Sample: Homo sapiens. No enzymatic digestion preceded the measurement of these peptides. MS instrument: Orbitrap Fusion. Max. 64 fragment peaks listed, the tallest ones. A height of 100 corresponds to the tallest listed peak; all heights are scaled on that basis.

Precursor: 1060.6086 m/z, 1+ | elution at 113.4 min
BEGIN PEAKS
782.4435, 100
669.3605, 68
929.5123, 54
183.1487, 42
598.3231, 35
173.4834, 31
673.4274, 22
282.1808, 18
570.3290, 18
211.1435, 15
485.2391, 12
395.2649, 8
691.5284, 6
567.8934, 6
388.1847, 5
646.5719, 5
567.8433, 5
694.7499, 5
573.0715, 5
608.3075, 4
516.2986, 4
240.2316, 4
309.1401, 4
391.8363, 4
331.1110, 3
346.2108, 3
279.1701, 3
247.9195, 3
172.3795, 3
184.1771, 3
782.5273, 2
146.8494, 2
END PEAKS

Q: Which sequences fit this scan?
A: (pyro)-QLYPIAIFI (99%)

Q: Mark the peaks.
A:
782.4435 b7
669.3605 b6
929.5123 b8
183.1487 PI-CO internal
598.3231 b5
673.4274 y6
282.1808 PIA internal
570.3290 a5
211.1435 PI internal
485.2391 b4
395.2649 PIAI internal
388.1847 b3
279.1701 y2

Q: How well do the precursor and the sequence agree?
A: We calculate m/z 1060.6077, so the error is +0.8 ppm.

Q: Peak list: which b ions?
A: b3, b4, b5, b6, b7 and b8.

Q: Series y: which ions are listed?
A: y2 and y6.